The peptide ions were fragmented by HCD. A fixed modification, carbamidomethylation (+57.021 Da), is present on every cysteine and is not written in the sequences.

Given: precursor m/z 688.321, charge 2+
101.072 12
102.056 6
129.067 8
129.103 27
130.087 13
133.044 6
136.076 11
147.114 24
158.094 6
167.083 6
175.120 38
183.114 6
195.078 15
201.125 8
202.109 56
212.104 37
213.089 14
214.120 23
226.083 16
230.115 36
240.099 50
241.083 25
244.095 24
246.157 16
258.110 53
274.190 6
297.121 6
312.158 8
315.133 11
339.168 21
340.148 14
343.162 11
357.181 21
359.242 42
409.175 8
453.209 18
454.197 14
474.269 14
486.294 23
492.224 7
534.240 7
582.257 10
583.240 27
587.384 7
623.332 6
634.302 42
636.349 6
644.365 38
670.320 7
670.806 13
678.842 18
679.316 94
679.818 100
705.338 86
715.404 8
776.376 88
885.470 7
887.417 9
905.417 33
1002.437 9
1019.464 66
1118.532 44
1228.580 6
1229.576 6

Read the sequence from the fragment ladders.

A neutral mass of 1374.627 Da follows from the precursor at m/z 688.321 with charge 2+.

The y-ion series, read from the C-terminus, with a start of 19.018 (water plus a proton):
y1 175.120: +156.102 = R
y2 246.157: +71.037 = A
y3 359.242: +113.085 = L/I
y4 474.269: +115.027 = D
y5 634.302: +160.033 = C(+57.02)
y6 705.338: +71.036 = A
y7 776.376: +71.038 = A
y8 905.417: +129.041 = E
y9 1019.464: +114.047 = N
y10 1118.532: +99.068 = V
Remaining mass between the last y ion and MH+: 257.10 = tentatively A + W, or C(+57.02) + P, or E + Q, order unknown

The b ladder begins at 1.007 (a proton) and is read from the N-terminus:
b2 258.110: +257.103 = tentatively A + W, or C(+57.02) + P, or E + Q, order unknown
b3 357.181: +99.071 = V

Partial sequence: <257.103>VNEAACDLAR. Read L as L or I.

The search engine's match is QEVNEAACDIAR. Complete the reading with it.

- QE: calculated 257.101, observed 257.103
Its calculated mass is 1374.620 Da, and the precursor gives 1374.627.

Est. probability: 0.99
Fragment ions: 175.120 -> y1, 246.157 -> y2, 359.242 -> y3, 474.269 -> y4, 634.302 -> y5, 705.338 -> y6, 776.376 -> y7, 905.417 -> y8, 453.209 -> y8^2, 1019.464 -> y9, 1118.532 -> y10, 258.110 -> b2, 357.181 -> b3, 158.094 -> y1-NH3, 887.417 -> y8-H2O, 1002.437 -> y9-NH3, 1229.576 -> y11-H2O, 240.099 -> b2-H2O, 241.083 -> b2-NH3, 339.168 -> b3-H2O, 454.197 -> b4-NH3, 582.257 -> b5-H2O, 583.240 -> b5-NH3, 101.072 -> a1, 230.115 -> a2, 679.316 -> precursor-H2O^2, 214.120 -> int. VN, 226.083 -> int. NE-H2O, 244.095 -> int. NE, 297.121 -> int. NEA-H2O, 315.133 -> int. NEA, 343.162 -> int. EVN, 102.056 -> immonium E, 133.044 -> immonium C(cam), 679.818 -> precursor-H2O^2 M+1